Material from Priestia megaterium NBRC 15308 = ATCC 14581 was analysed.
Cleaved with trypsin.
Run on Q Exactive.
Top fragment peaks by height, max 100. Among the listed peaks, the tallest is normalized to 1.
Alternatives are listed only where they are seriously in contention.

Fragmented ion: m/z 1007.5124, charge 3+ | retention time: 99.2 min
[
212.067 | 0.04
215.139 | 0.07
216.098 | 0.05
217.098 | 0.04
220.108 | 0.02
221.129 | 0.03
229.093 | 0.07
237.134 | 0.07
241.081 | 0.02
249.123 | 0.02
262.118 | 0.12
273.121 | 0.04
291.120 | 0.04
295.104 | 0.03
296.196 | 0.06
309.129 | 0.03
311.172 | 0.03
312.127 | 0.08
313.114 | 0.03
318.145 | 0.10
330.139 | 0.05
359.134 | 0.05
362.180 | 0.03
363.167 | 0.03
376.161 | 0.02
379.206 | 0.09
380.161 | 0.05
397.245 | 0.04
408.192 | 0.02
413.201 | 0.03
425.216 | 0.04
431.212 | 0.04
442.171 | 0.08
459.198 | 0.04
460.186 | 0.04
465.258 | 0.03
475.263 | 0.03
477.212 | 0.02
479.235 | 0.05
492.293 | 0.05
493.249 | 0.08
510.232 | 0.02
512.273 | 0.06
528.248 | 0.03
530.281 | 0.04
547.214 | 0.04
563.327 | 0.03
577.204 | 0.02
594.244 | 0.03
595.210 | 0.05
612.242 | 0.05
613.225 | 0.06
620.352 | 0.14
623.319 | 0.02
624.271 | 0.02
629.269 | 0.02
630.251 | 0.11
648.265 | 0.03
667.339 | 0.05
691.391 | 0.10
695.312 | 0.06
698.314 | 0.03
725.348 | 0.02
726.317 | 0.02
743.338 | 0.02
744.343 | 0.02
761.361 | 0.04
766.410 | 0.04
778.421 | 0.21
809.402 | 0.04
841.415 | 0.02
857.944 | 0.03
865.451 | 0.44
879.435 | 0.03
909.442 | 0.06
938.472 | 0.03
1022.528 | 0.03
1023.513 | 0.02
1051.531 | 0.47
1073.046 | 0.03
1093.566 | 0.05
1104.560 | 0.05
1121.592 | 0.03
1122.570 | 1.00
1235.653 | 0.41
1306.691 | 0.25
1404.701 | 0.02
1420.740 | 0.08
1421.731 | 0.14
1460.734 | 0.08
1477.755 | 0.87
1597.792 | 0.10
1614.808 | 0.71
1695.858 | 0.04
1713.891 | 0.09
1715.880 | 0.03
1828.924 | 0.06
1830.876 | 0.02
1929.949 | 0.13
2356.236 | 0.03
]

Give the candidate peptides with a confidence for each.
STFNNTIVTITDVHGNAIAWSSAGALGFR (99%)

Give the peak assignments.
215.139 [int. TI], 216.098 [int. NT], 221.129 [int. TF-CO], 229.093 [int. NN], 237.134 [int. VH], 249.123 [int. TF], 262.118 [int. FN], 309.129 [int. HGN], 312.127 [int. NNT-H2O], 318.145 [b3-H2O], 330.139 [int. NNT], 362.180 [y3-NH3], 363.167 [int. TFN], 376.161 [int. FNN], 379.206 [y3], 431.212 [int. TITD], 475.263 [y4-NH3], 477.212 [int. TFNN], 492.293 [y4], 547.214 [b5-NH3], 563.327 [y5], 620.352 [y6], 648.265 [b6-NH3], 691.391 [y7], 778.421 [y8], 865.451 [y9], 1051.531 [y10], 1104.560 [y11-H2O], 1122.570 [y11], 1235.653 [y12], 1306.691 [y13], 1420.740 [y14], 1460.734 [y15-NH3], 1477.755 [y15], 1597.792 [y16-NH3], 1614.808 [y16], 1695.858 [y17-H2O], 1713.891 [y17], 1828.924 [y18], 1929.949 [y19], 2356.236 [y23]

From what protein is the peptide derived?
Small ribosomal subunit protein uS11 (rpsK, A0A0B6ASZ0), residues 25 to 53.

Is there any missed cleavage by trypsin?
No site was missed.